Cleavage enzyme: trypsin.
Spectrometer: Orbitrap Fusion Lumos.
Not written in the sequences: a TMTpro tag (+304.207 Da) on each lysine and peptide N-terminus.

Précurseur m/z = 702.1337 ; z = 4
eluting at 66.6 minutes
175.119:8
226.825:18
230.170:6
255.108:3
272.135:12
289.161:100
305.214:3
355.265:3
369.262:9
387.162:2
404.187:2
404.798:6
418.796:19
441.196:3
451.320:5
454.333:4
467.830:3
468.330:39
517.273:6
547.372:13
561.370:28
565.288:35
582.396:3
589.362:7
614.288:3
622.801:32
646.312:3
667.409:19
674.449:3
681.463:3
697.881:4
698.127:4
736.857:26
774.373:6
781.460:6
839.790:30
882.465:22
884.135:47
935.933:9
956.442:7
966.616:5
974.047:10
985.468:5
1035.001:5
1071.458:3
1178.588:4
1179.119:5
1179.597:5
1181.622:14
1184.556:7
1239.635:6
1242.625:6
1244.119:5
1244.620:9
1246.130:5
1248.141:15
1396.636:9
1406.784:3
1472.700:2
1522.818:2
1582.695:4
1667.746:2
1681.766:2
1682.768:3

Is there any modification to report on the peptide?
No reportable modification.

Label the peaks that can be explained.
175.119  y1
272.135  y2-17
289.161  y2
305.214  tag ion
369.262  b1^2
387.162  y3-17
404.187  y3
418.796  b2^2
441.196  PDLD internal
468.330  b3^2
517.273  y4
561.370  b4^2
565.288  y9^2
614.288  y10-17^2
622.801  y10^2
646.312  y5
667.409  b6^2
697.881  parent-17^4
698.127  parent-17^4 iso1
736.857  y12^2
774.373  y6
781.460  b8^2
839.790  b16^3
935.933  y15^2
985.468  y16^2
1035.001  y17^2
1472.700  y12
1667.746  y14-17

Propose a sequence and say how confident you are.
#1 KVVWPDLDDAQRQELDNR: very strong

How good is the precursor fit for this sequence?
A theoretical m/z of 702.1339 puts the error at -0.3 ppm.